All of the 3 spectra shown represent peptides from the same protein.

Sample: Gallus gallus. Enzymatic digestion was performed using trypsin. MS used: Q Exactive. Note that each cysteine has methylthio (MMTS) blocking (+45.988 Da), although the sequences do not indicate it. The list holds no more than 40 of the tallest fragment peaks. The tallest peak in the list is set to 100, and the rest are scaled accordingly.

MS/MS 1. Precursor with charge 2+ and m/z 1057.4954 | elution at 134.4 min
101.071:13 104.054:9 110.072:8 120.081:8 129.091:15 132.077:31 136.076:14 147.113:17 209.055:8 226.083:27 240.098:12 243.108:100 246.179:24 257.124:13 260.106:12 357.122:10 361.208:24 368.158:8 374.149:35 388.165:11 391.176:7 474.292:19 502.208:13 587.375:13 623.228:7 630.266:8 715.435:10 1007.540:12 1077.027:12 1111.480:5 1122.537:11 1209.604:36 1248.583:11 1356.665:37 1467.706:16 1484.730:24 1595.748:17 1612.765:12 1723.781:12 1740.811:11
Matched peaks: y_1 (147.113) | y_2 (246.179) | y_3 (361.208) | y_4 (474.292) | y_5 (587.375) | y_6 (715.435) | y_8 (1007.540) | y_10 (1209.604) | y_11 (1356.665) | y_12 (1484.730) | b_2 (243.108) | b_3 (374.149) | b_4 (502.208) | b_5 (630.266) | y_12-17 (1467.706) | y_13-17 (1595.748) | b_2-17 (226.083) | b_3-17 (357.122) | QQ internal (257.124) | QM internal (260.106) | QMQ internal (388.165) | immonium Q (101.071) | immonium M (104.054) | immonium F (120.081) | immonium Y (136.076)
Proposed peptide: NQMQQQFSDYEQLLDVK 0.99

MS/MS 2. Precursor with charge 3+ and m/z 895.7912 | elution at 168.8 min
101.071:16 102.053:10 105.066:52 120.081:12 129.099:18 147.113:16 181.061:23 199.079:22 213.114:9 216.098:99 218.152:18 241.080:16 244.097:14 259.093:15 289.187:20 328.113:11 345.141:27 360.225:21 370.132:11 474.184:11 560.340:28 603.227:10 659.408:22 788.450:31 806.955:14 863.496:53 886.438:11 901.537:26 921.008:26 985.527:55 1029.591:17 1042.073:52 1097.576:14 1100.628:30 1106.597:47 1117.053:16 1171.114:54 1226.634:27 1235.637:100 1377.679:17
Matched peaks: y_1 (147.113) | y_2 (218.152) | y_3 (289.187) | y_4 (360.225) | y_6 (560.340) | y_7 (659.408) | y_8 (788.450) | y_9 (901.537) | y_10 (1029.591) | y_11 (1100.628) | y_15^2 (806.955) | y_16^2 (863.496) | y_17^2 (921.008) | y_18^2 (985.527) | y_19^2 (1042.073) | y_20^2 (1106.597) | y_21^2 (1171.114) | y_22^2 (1235.637) | b_2 (216.098) | b_3 (345.141) | b_4 (474.184) | b_5 (603.227) | y_22-18^2 (1226.634) | b_3-17 (328.113) | EE-18 internal (241.080) | EE internal (259.093) | immonium Q (101.071)
Proposed peptide: SQEEELEDLRDQIAQLEVSLAAAK 0.99

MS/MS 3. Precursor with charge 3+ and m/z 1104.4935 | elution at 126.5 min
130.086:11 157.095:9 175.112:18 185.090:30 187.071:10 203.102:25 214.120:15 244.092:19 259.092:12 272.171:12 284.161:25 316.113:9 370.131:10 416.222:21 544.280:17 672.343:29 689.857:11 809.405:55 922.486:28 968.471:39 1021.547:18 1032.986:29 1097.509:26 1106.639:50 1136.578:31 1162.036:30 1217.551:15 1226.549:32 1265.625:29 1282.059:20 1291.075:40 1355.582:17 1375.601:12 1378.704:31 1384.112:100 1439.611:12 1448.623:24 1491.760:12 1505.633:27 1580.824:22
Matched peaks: y_2 (272.171) | y_5 (544.280) | y_6 (672.343) | y_7 (809.405) | y_8 (922.486) | y_9 (1021.547) | y_10 (1136.578) | y_11 (1265.625) | y_12 (1378.704) | y_12^2 (689.857) | y_17^2 (968.471) | y_18^2 (1032.986) | y_19^2 (1097.509) | y_20^2 (1162.036) | y_21^2 (1226.549) | y_22^2 (1291.075) | y_23^2 (1355.582) | y_24^2 (1384.112) | y_26^2 (1505.633) | b_2 (203.102) | b_4 (416.222) | b_25^2 (1448.623) | y_21-18^2 (1217.551) | y_22-18^2 (1282.059) | b_2-18 (185.090) | b_3-18 (284.161) | b_24-18^2 (1375.601) | b_25-18^2 (1439.611) | EG internal (187.071) | VN internal (214.120) | NE internal (244.092) | EE internal (259.092) | EGE internal (316.113)
Proposed peptide: TTVNEGEEEEEEGEEEILEDVIHQQGSPR 0.99

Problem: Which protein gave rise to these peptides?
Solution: Lamin-B1 (LMNB1, P14731).

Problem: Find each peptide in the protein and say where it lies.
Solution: SQEEELEDLRDQIAQLEVSLAAAK (157-180), NQMQQQFSDYEQLLDVK (350-366), TTVNEGEEEEEEGEEEILEDVIHQQGSPR (547-575).

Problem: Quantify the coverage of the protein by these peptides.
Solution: That is 70 of 584 residues, so 12%.